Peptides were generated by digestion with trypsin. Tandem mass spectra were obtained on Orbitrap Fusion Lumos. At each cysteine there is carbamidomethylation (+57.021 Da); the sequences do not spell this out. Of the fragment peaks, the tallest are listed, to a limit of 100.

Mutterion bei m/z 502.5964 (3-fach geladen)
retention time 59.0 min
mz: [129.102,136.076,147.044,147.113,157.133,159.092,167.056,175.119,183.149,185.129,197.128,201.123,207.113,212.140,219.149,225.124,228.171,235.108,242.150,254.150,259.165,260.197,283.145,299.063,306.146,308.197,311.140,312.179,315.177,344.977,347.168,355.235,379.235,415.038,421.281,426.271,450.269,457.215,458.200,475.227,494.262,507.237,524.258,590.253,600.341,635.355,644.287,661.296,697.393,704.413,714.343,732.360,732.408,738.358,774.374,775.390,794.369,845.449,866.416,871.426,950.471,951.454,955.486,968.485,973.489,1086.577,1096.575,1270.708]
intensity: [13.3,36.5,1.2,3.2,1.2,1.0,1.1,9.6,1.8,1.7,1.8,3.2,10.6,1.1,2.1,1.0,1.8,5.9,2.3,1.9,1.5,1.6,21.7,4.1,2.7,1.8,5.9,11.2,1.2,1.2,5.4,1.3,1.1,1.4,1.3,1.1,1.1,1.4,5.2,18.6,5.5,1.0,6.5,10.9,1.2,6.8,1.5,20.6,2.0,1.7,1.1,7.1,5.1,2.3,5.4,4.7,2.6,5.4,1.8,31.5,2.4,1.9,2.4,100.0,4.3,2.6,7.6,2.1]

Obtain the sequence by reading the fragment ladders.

The precursor appears at m/z 502.5964 with charge 3+; its neutral mass is 1504.767 Da.

Beginning at water plus a proton (19.018), read the y ions from the C-terminus:
y1 175.119: +156.101 = R
y3 347.168: +172.049 = a gap that could be D + G
y4 475.227: +128.059 = Q
y5 590.253: +115.026 = D
y6 661.296: +71.043 = A
y7 774.374: +113.078 = L/I
y8 871.426: +97.052 = P
y9 968.485: +97.059 = P
y10 1096.575: +128.090 = K
From the last y ion up to MH+: 409.20 = a stretch of undetermined residues

From a start of one proton (1.007), the b ions read from the N-terminal end:
b2 311.140: +310.133 = a gap that could be F + Y
b? 635.355: +324.215 = a stretch of undetermined residues
b? 732.408: +97.053 = P

Between the cleavages of b 311.140 and y 1096.575, by the precursor mass: 99.07 = V

What the steps support is [gap 310.133]VKPPLADQ[gap 172.049]R; they leave the rest open. L = Leu or Ile.

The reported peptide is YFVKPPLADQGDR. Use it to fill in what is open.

310.133 Da is YF, whose residues add up to 310.132.
172.049 Da is GD, whose residues add up to 172.048.
Whole peptide: calculated 1504.767 Da, measured 1504.767.

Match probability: 0.99
Assigned peaks:
mz,ion
968.485,y9
136.076,immonium Y
871.426,y8
283.145,a2
661.296,y6
475.227,y4
590.253,y5
175.119,y1
1096.575,y10
635.355,b5
311.140,b2
494.262,int. PPLAD
347.168,y3
774.374,y7
458.200,y4-NH3
732.408,b6
950.471,y9-H2O
951.454,y9-NH3
308.197,int. PPL
228.171,int. VK
185.129,int. LA
704.413,a6
457.215,y4-H2O
157.133,int. LA-CO
379.235,int. PPLA
Another precursor seems to contribute: AYALIQIAHPDHR (3+, m/z 502.27): b2 235.108, b3 306.146, y2 312.179, y4 524.258, y9 1086.577, y11 1270.708